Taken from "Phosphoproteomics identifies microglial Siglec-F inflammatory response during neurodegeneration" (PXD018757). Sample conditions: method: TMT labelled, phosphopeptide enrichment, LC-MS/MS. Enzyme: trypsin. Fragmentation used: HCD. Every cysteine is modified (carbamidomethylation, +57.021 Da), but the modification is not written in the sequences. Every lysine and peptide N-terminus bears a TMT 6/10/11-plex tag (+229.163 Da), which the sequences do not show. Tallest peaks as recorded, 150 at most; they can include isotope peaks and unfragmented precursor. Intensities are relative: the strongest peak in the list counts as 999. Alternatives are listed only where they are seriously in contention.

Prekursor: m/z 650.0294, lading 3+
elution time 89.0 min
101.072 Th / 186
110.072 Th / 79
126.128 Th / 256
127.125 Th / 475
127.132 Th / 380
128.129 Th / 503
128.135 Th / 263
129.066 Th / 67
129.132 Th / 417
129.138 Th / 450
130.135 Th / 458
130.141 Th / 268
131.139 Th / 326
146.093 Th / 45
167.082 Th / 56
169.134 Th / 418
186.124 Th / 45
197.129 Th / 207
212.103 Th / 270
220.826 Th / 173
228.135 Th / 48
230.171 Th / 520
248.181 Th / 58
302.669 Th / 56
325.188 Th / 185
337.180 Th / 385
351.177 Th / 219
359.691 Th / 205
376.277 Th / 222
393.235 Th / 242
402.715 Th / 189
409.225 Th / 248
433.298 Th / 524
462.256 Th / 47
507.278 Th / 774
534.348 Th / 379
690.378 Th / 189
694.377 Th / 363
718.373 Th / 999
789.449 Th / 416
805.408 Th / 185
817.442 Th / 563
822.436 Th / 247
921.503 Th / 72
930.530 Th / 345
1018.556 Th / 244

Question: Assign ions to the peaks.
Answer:
- y1, 376.277
- y2, 433.298
- y3, 534.348
- y4, 694.377
- y5, 822.436
- y6, 921.503
- y7, 1018.556
- b1, 393.235
- b2, 507.278
- b4, 718.373
- b5, 817.442
- b6, 930.530
- y5-NH3, 805.408
- y5-H2O++, 402.715
- a4, 690.378
- a5, 789.449
- internal PV-CO, 169.134
- internal PV, 197.129
- internal NP, 212.103
- internal VQ, 228.135
- internal PVQ, 325.188
- imm(Q), 101.072
- tag ion, 230.171
- reporter ion, 126.128
- reporter ion, 127.125
- reporter ion, 127.132
- reporter ion, 128.129
- reporter ion, 128.135
- reporter ion, 129.132
- reporter ion, 129.138
- reporter ion, 130.135
- reporter ion, 130.141
- reporter ion, 131.139

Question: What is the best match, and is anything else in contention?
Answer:
- YNPNVLPVQCTGK, very high, 99%

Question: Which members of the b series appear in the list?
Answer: b1, b2, b4, b5 and b6.